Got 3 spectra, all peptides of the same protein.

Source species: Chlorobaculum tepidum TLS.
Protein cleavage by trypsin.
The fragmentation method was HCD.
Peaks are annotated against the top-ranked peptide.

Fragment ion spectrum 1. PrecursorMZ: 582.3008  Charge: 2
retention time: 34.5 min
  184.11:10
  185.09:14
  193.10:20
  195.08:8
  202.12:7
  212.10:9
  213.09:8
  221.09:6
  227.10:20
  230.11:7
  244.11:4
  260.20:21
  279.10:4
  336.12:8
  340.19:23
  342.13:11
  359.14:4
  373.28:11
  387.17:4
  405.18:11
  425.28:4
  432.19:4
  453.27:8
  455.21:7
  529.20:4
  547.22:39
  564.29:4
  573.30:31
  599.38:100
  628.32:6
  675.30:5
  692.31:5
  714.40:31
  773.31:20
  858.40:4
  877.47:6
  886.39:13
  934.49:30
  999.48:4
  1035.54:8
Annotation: y5 = 599.38, b5-H2O = 547.22, y6 = 714.40, prec-H2O(2+) = 573.30, y8 = 934.49, internal PEI = 340.19, y2 = 260.20, internal PE = 227.10, b7-H2O = 773.31, internal GY-CO = 193.10, b8-H2O = 886.39, y3 = 373.28, internal DPE = 342.13, b2-H2O = 212.10, internal PEIL = 453.27, y9 = 1035.54, b2-NH3 = 213.09, internal GYD = 336.12, a2 = 202.12, b2 = 230.11, internal DPEI = 455.21, internal GY = 221.09, y7 = 877.47, internal YD = 279.10, b4-H2O = 432.19, b9-H2O = 999.48
Ranked matches:
1. QTGYDPEILK, probability 0.99

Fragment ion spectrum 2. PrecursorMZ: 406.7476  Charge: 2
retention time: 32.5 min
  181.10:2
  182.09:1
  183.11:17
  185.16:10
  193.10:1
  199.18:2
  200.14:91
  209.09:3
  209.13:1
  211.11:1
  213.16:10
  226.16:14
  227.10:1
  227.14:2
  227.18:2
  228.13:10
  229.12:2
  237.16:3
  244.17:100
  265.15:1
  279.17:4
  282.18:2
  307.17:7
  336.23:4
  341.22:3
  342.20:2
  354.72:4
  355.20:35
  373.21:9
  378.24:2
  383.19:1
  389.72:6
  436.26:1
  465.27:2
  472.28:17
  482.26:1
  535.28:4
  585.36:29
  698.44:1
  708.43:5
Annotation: y2 = 244.17, a2 = 200.14, y3-H2O = 355.20, y5 = 585.36, y4 = 472.28, y2-H2O = 226.16, b2 = 228.13, internal LV = 213.16, internal LV-CO = 185.16, y3 = 373.21, b3 = 341.22, internal EP-H2O = 209.09, internal IL-CO = 199.18, internal VE = 229.12, internal IL = 227.18, internal LVE = 342.20, y2-NH3 = 227.14, internal EP = 227.10, y6 = 698.44, b2-NH3 = 211.11
Ranked matches:
1. NILVEPK, probability 0.99

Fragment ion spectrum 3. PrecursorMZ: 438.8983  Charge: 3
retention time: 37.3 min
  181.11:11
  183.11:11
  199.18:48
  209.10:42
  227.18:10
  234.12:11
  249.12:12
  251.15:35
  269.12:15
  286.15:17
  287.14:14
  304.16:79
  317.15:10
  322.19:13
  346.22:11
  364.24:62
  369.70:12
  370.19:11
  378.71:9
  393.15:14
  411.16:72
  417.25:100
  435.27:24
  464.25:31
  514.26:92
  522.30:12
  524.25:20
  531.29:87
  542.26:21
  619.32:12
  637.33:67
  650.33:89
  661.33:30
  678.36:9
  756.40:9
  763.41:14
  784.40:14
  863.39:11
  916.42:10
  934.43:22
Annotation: y3 = 417.25, y4-NH3 = 514.26, y4 = 531.29, y2 = 304.16, internal HASD = 411.16, b6 = 637.33, b3 = 364.24, a2 = 199.18, internal HA = 209.10, internal LH = 251.15, y5-NH3 = 661.33, b4 = 435.27, y8-NH3 = 934.43, y2-H2O = 286.15, y2-NH3 = 287.14, b7 = 784.40, internal LHA = 322.19, b5 = 522.30, b6-H2O = 619.32, y7-NH3 = 863.39, internal HA-CO = 181.11, b3-H2O = 346.22, b2 = 227.18, a7 = 756.40, y5 = 678.36
Ranked matches:
1. LLHASDFNLER, probability 0.99

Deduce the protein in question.
ATP-dependent Clp protease ATP-binding subunit ClpX (clpX, Q8KFC3).

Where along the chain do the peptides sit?
LLHASDFNLER (184-194), QTGYDPEILK (296-305), NILVEPK (341-347).

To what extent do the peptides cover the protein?
Coverage: 28 of 439 residues, 6%.